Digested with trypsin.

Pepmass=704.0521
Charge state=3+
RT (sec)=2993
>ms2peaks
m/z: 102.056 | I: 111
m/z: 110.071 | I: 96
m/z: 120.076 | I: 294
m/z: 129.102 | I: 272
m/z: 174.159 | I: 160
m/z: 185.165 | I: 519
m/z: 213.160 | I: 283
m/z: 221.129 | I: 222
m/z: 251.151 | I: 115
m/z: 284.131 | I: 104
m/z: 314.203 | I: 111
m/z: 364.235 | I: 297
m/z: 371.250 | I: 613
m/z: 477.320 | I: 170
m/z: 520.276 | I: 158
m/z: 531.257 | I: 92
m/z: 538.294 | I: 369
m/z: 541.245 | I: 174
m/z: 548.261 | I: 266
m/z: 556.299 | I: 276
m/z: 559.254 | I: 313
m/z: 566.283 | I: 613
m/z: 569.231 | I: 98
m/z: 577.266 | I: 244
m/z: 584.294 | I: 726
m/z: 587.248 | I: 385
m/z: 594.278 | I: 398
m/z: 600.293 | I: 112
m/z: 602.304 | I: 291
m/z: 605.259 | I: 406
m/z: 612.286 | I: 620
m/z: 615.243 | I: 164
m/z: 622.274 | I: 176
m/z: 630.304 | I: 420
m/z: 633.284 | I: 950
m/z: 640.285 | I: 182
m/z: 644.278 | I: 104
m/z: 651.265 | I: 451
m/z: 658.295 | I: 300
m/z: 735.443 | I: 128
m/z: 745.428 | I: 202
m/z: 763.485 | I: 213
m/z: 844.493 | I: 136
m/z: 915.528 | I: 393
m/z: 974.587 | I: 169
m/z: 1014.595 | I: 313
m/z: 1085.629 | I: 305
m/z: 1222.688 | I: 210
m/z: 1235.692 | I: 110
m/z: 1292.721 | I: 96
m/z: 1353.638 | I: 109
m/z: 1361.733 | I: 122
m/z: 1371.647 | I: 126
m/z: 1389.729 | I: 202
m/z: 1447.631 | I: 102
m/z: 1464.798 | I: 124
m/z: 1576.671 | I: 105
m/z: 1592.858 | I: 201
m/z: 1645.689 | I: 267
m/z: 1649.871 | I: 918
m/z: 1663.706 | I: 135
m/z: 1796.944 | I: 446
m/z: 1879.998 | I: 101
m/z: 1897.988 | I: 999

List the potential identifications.
LVTFGGAGGQHAVAVAESLGIR (prob. 0.99)

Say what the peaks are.
745.428 [y7], 844.493 [y8], 915.528 [y9], 1014.595 [y10], 1085.629 [y11], 1222.688 [y12], 1464.798 [y15], 1592.858 [y17], 1649.871 [y18], 1796.944 [y19], 1897.988 [y20], 213.160 [b2], 314.203 [b3], 1879.998 [y20-H2O], 185.165 [a2], 102.056 [Imm-E], 110.071 [Imm-H]

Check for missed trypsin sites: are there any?
No.